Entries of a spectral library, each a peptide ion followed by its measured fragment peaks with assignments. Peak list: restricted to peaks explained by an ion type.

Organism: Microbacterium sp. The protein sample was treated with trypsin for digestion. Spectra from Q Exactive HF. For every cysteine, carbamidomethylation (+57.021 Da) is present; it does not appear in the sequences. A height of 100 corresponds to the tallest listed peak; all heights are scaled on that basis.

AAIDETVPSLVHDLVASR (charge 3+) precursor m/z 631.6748
143.08;16 "b2" | 173.13;11 "internal TV-CO" | 175.12;3 "y1" | 185.09;4 "internal PS" | 201.12;11 "internal TV" | 229.12;18 "internal ID" | 245.08;17 "internal DE" | 256.16;4 "b3"
262.15;3 "y2" | 280.17;5 "internal TVP-H2O" | 298.18;11 "internal TVP" | 328.12;30 "internal DET-H2O" | 333.19;4 "y3" | 346.12;20 "internal DET" | 371.19;4 "b4" | 397.24;4 "internal VPSL"
545.34;10 "y5" | 583.27;4 "b6-H2O" | 588.34;5 "y11-H2O++" | 597.34;49 "y11++" | 660.37;16 "y6" | 797.43;45 "y7" | 896.49;20 "y8" | 1009.58;5 "y9"
1193.67;100 "y11"
Estimated confidence: 0.99

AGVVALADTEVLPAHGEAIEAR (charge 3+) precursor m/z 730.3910
171.11;4 "internal VA" | 175.12;4 "y1" | 228.13;41 "b3" | 246.16;20 "y2" | 270.18;4 "internal VVA" | 299.21;9 "a4" | 327.20;6 "b4" | 330.17;5 "internal TEV"
346.12;5 "internal DTE" | 370.25;4 "a5" | 398.24;13 "b5" | 445.20;7 "internal DTEV" | 525.77;6 "y10++" | 745.39;15 "y7" | 839.92;4 "y16++" | 882.44;11 "y8"
953.48;4 "y9" | 1050.53;100 "y10" | 1163.62;25 "y11"
Estimated confidence: 0.99

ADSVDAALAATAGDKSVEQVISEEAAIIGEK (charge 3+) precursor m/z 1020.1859
240.10;10 "internal EQ-H2O" | 256.09;19 "b3-H2O" | 258.11;24 "internal EQ" | 274.10;23 "b3" | 284.12;6 "internal DSV-H2O" | 302.13;8 "internal DSV" | 333.18;59 "y3" | 355.16;21 "b4-H2O"
371.19;8 "internal DAAL" | 373.17;5 "b4" | 417.16;5 "internal DSVD" | 428.25;6 "y4-H2O" | 446.26;62 "y4" | 470.19;10 "b5-H2O" | 488.20;21 "b5" | 541.22;7 "b6-H2O"
559.35;24 "y5" | 630.27;26 "b7" | 630.38;22 "y6" | 701.42;24 "y7" | 725.35;6 "b8-H2O" | 743.36;17 "b8" | 796.39;9 "b9-H2O" | 814.40;9 "b9"
830.46;21 "y8" | 867.44;7 "b10-H2O" | 885.44;7 "b10" | 959.50;24 "y9" | 1046.54;100 "y10" | 1159.62;84 "y11" | 1258.70;24 "y12" | 1386.74;7 "y13"
1515.79;10 "y14" | 1701.89;8 "y16"
Estimated confidence: 0.99